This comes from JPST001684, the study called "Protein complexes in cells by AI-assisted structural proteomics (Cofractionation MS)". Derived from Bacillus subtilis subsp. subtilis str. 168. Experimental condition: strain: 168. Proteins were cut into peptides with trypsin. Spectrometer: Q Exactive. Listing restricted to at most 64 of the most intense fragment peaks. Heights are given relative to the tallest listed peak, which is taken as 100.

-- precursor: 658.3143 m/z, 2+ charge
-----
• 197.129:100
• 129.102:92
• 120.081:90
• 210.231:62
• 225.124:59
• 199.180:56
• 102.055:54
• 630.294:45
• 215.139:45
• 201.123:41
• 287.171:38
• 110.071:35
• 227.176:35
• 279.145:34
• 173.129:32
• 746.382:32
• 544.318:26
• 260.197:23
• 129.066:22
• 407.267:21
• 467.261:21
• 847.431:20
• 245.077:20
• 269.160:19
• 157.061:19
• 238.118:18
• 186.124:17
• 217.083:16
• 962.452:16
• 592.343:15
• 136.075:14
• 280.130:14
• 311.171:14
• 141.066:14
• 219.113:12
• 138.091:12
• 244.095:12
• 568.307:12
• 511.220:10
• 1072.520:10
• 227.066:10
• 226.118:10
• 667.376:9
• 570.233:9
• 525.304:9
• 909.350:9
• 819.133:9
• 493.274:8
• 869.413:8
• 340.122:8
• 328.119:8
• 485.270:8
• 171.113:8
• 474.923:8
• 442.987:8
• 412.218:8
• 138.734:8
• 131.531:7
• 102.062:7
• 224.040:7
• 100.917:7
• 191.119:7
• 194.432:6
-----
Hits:
- (pyro)-QLEDTSDHFLK [99%]
Modified residues: cyclisation to pyroglutamate on the N-terminus | Molecular formula: C58H86N14O21 | Calculated monoisotopic mass: 1314.6092 Da | Error: +3.7 ppm | Intensity explained: 41% | Species: Bacillus subtilis
Fragment assignments: immonium E (102.055); immonium H (110.071); immonium F (120.081); y1-H2O (129.102); a2 (197.129); b2 (225.124); y2 (260.197); internal SDH (340.122); y3 (407.267); y4 (544.318); b5 (570.233); y6 (746.382); y7 (847.431); b8 (909.350); y8 (962.452)